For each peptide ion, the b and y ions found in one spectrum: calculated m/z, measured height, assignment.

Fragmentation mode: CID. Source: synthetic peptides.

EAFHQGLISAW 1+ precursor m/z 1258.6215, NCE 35
485.214 18 b4+
613.273 36 b5+
670.294 20 b6+
774.414 7 y7+
783.378 71 b7+
896.462 100 b8+
911.473 16 y8+
983.495 16 b9+
1054.532 33 b10+
1058.542 4 y9+

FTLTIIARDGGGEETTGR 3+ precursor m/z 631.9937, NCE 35
217.622 1 y4++
232.140 3 y2+
249.123 8 b2+
282.143 2 y5++
333.188 5 y3+
346.664 1 y6++
362.207 2 b3+
375.175 3 y7++
403.686 4 y8++
432.196 7 y9++
434.236 12 y4+
458.784 7 b8++
463.255 9 b4+
489.710 4 y10++
516.298 5 b9++
544.809 20 b10++
563.278 17 y5+
567.760 20 y11++
573.319 12 b11++
576.339 41 b5+
601.830 11 b12++
603.279 68 y12++
659.821 84 y13++
666.351 18 b13++
689.423 9 b6+
692.321 6 y6+
716.363 58 y14++
730.873 10 b14++
749.342 8 y7+
760.460 6 b7+
766.887 81 y15++
781.396 8 b15++
806.364 7 y8+
823.429 100 y16++
831.920 6 b16++
860.431 2 b17++
863.385 5 y9+
873.953 11 y17++
916.561 2 b8+
978.412 6 y10+
1031.588 2 b9+
1088.610 2 b10+
1145.631 1 b11+

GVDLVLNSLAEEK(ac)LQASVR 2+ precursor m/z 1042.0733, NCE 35
361.219 32 y3+
385.208 5 b4+
432.257 47 y4+
484.277 10 b5+
560.315 58 y5+
597.361 10 b6+
673.399 64 y6+
711.404 6 b7+
762.419 3 b14++
798.436 9 b8+
800.439 3 y14++
826.449 3 b15++
843.505 45 y7+
849.973 3 y15++
906.515 3 y16++
911.520 17 b9+
955.017 6 b18++
964.028 12 y17++
972.547 54 y8+
982.557 21 b10+
1013.563 9 y18++
1101.590 79 y9+
1111.599 18 b11+
1172.627 100 y10+
1240.642 18 b12+
1285.711 31 y11+
1372.743 39 y12+
1410.747 36 b13+
1486.786 36 y13+
1523.832 46 b14+
1599.870 30 y14+
1651.890 51 b15+
1698.938 3 y15+
1722.927 50 b16+
1809.959 14 b17+
1812.023 2 y16+
1909.028 10 b18+

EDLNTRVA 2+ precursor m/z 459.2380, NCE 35
189.123 28 y2+
245.077 20 b2+
280.661 3 y5++
337.203 22 y6++
345.224 67 y3+
358.161 13 b3+
365.180 5 b6++
394.717 2 y7++
414.714 78 b7++
446.272 100 y4+
472.204 4 b4+
560.315 84 y5+
573.251 3 b5+
673.399 32 y6+
729.353 20 b6+
828.421 3 b7+

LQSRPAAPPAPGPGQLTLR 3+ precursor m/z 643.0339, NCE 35
242.150 2 b2+
288.203 1 y2+
362.709 1 b7++
389.251 2 y3+
392.737 10 y7++
411.235 13 b8++
421.248 1 y8++
459.761 6 b9++
469.775 100 y9++
485.283 2 b4+
495.280 35 b10++
502.335 2 y4+
543.806 2 b11++
553.819 2 y11++
572.317 15 b12++
582.336 1 b5+
602.346 60 y12++
620.844 2 b13++
630.393 1 y5+
713.383 2 b15++
721.909 3 y15++
724.410 27 b7+
769.926 3 b16++
784.468 11 y7+
799.960 1 y16++
820.449 3 b17++
821.463 2 b8+
841.489 4 y8+
843.476 15 y17++
876.991 2 b18++
938.542 28 y9+
989.553 51 b10+
1009.579 3 y10+
1106.632 4 y11+
1143.627 1 b12+

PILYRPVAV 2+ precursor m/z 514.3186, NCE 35
189.123 2 y2+
211.144 40 b2+
322.200 1 b5++
324.228 16 b3+
385.245 7 y4+
409.250 1 y7++
420.261 7 b7++
455.779 37 b8++
465.792 2 y8++
487.292 2 b4+
541.346 7 y5+
643.393 6 b5+
704.409 33 y6+
817.493 100 y7+
839.514 6 b7+
910.551 5 b8+
930.577 4 y8+